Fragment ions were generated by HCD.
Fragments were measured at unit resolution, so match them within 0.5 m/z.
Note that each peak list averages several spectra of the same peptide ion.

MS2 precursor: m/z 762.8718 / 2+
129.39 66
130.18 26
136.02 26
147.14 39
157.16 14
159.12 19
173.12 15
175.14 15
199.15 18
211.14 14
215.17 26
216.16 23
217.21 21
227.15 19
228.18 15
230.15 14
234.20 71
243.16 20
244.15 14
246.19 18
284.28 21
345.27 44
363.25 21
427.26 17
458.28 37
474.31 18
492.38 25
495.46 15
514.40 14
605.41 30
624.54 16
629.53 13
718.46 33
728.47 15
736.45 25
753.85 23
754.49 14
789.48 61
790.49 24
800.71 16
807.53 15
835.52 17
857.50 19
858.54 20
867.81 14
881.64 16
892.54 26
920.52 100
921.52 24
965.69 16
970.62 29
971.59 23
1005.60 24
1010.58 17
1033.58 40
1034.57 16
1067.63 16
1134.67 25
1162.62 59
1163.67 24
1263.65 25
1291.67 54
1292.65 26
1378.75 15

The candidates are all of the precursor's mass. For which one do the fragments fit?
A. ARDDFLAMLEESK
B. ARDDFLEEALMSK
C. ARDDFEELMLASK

A
b and y ions matched to peaks: 17 for A, 11 for B and 9 for C.

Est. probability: 99%
Ion assignments: y(1) at 147.14; y(2) at 234.20; y(3) at 363.25; y(4) at 492.38; y(5) at 605.41; y(6) at 736.45; y(7) at 807.53; y(8) at 920.52; y(9) at 1067.63; b(2) at 228.18; b(4) at 458.28; b(6) at 718.46; b(7) at 789.48; b(9) at 1033.58; b(10) at 1162.62; b(11) at 1291.67; b(12) at 1378.75; y(3)-H2O at 345.27; y(4)-H2O at 474.31; b(2)-NH3 at 211.14; a(8) at 892.54; a(9) at 1005.60; a(10) at 1134.67; a(11) at 1263.65; prec-H2O(2+) at 753.85; y(8) isotope at 921.52; b(9) isotope at 1034.57; b(10) isotope at 1163.67; b(11) isotope at 1292.65